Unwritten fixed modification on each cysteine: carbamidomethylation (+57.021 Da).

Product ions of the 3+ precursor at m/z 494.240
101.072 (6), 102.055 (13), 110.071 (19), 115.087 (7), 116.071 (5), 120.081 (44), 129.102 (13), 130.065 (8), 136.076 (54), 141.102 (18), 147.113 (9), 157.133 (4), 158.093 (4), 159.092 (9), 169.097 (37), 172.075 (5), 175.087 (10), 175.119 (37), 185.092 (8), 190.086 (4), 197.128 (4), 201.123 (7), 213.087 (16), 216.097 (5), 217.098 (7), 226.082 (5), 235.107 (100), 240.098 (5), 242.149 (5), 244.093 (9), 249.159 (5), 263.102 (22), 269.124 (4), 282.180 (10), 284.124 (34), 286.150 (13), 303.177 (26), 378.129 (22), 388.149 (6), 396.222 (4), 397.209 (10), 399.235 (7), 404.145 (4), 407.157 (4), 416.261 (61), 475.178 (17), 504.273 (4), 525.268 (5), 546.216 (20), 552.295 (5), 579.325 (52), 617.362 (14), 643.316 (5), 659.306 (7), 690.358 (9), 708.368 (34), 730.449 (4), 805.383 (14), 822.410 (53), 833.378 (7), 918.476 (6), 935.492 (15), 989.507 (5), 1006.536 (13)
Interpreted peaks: 175.12 -> y1 +R, 303.18 -> y2 +Q, 416.26 -> y3 +L, 579.33 -> y4 +Y, 708.37 -> y5 +E, 822.41 -> y6 +N, 935.49 -> y7 +I, 1006.54 -> y8 +A, 552.30 -> y9^2 +P, 263.10 -> b2 +DF, 378.13 -> b3 +D, 475.18 -> b4 +P, 546.22 -> b5 +A, 659.31 -> b6 +I, 158.09 -> y1-NH3, 286.15 -> y2-NH3, 399.24 -> y3-NH3, 690.36 -> y5-H2O, 805.38 -> y6-NH3, 918.48 -> y7-NH3, 989.51 -> y8-NH3, 235.11 -> a2, 141.10 -> internal PA-CO, 169.10 -> internal PA, 185.09 -> internal DP-CO, 213.09 -> internal DP, 216.10 -> internal NE-CO, 226.08 -> internal NE-H2O, 242.15 -> internal LQ, 244.09 -> internal NE, 282.18 -> internal PAI, 284.12 -> internal DPA, 396.22 -> internal PAIN, 397.21 -> internal DPAI, 407.16 -> internal NEY, 525.27 -> internal PAINE, 101.07 -> imm. Q, 102.06 -> imm. E, 120.08 -> imm. F, 136.08 -> imm. Y
Ranked matches:
1) DFDPAINEYLQR (prob. 99%)
Chemical formula: C66H97N17O22
Calculated monoisotopic mass: 1479.6994 Da
Explained intensity: 83%
Observed mass: 1479.698 Da

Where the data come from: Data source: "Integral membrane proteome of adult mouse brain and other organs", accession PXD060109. The sample analysed here came from Mus musculus. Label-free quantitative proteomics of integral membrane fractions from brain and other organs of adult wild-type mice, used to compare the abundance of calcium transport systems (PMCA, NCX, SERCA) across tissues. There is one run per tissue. Protease for the digest: trypsin.